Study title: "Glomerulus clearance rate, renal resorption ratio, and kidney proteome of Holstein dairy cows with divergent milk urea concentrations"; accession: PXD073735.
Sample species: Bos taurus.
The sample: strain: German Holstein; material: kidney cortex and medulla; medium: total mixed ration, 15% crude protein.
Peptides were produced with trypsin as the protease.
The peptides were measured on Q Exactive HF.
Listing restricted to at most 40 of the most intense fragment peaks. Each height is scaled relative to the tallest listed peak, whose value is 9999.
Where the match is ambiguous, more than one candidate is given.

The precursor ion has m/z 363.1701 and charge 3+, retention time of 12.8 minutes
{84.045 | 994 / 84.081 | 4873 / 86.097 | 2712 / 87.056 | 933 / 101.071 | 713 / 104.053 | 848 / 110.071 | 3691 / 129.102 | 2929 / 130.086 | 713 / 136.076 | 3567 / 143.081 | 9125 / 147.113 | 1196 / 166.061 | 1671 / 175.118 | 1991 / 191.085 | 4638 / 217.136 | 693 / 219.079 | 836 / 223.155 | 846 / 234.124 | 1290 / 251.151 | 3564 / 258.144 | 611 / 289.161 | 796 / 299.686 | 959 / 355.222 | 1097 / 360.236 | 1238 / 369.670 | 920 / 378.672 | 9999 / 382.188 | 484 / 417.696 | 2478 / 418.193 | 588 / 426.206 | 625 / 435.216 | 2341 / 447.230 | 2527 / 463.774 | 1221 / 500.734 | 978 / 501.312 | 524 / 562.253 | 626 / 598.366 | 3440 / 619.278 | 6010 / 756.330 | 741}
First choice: SMLHGDGTNR
Probability correct: 99%
Lower-ranked matches: none close
PTMs: none; Molecular formula: C42H70N16O16S; Theoretical neutral mass: 1086.4876 Da; Precursor mass error: +0.8 ppm; Intensity explained: 54%; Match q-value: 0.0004
Fragment ions: 175.12 = y1, 289.16 = y2, 447.23 = y4, 562.25 = y5, 619.28 = y6, 756.33 = y7, 378.67 = y7^2+, 435.22 = y8^2+, 500.73 = y9^2+, 219.08 = b2, 369.67 = y7-H2O^2+, 426.21 = y8-H2O^2+, 191.09 = a2, 223.16 = internal-LH-CO, 251.15 = internal-LH, 382.19 = internal-MLH, 86.10 = L/I immonium, 87.06 = N immonium, 104.05 = M immonium, 110.07 = H immonium